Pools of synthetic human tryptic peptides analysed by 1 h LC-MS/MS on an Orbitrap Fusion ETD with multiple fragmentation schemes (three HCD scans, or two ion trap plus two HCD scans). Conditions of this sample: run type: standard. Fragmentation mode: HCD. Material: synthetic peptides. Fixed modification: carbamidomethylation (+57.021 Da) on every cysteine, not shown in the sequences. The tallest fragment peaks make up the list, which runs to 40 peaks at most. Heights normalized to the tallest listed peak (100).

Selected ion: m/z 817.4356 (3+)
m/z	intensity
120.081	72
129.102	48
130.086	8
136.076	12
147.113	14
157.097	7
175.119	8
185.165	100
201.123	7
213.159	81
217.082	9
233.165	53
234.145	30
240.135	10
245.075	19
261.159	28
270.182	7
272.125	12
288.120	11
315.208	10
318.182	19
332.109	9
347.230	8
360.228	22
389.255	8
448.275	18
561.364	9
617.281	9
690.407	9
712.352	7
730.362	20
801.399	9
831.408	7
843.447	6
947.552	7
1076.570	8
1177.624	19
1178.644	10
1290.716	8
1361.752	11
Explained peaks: [(120.08, "Imm-F"), (129.10, "y1-H2O"), (130.09, "y1-NH3"), (147.11, "y1"), (157.10, "int(GV)"), (185.17, "a2"), (201.12, "int(IS)"), (213.16, "b2"), (217.08, "int(ES)"), (233.17, "int(IF-CO)"), (234.15, "y2"), (245.08, "int(DE)"), (261.16, "int(IF)"), (270.18, "int(LGV)"), (272.13, "int(GVD)"), (288.12, "int(SEA)"), (318.18, "int(FLG)"), (332.11, "int(DES)"), (347.23, "y3"), (360.23, "b3"), (448.28, "y4"), (561.36, "y5"), (690.41, "y6"), (947.55, "y8"), (1076.57, "y9"), (1177.62, "y10"), (1290.72, "y11"), (1361.75, "y12")]
Proposed peptide: VIFLGVDESEALTEEKEITISK
Assignment confidence: very high
Error: +0.4 ppm | Bonds covered: 13 of 21